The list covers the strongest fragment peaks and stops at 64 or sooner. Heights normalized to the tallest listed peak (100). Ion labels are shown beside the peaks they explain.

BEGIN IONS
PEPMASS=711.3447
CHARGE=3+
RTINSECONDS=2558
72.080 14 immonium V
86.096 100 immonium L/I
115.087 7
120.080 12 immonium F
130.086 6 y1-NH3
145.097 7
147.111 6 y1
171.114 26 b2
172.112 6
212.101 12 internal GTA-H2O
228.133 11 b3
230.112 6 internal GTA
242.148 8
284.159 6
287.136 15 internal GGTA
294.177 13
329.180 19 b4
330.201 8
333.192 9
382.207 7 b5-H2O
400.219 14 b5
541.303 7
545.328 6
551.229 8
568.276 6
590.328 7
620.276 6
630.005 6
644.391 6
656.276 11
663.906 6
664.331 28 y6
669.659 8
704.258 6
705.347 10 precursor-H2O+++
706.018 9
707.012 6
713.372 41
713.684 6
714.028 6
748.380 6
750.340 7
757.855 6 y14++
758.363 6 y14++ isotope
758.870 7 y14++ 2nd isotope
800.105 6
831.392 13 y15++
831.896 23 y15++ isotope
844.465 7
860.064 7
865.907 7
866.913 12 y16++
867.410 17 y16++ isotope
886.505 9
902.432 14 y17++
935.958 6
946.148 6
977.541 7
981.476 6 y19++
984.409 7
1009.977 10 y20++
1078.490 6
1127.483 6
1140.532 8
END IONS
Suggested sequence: LGGTAAFVDAEHALDPGYAEK 90%
Elemental formula: C95H142N24O32
Calculated monoisotopic mass: 2131.0222 Da
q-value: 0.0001
Source protein: Protein RecA (recA, G4T0C1)
Protein positions: 86-106
Observed mass: 2131.012 Da

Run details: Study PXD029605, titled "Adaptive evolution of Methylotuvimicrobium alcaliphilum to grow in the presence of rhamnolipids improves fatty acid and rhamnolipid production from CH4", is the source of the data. Biological source: Methylotuvimicrobium alcaliphilum 20Z. Batch cultures in 10 ml Pi medium (3% NaCl) under methane:air at 30°C; cells harvested at 24 and 48 h, stored at −80°C; whole-proteome digestion and LC-MS/MS per published protocol; label-free NSAF quantification. Experimental condition: material: cells; medium: Pi medium with methane. Proteolytic enzyme: trypsin. Measurements were performed with 6550 iFunnel Q-TOF LC/MS as the instrument.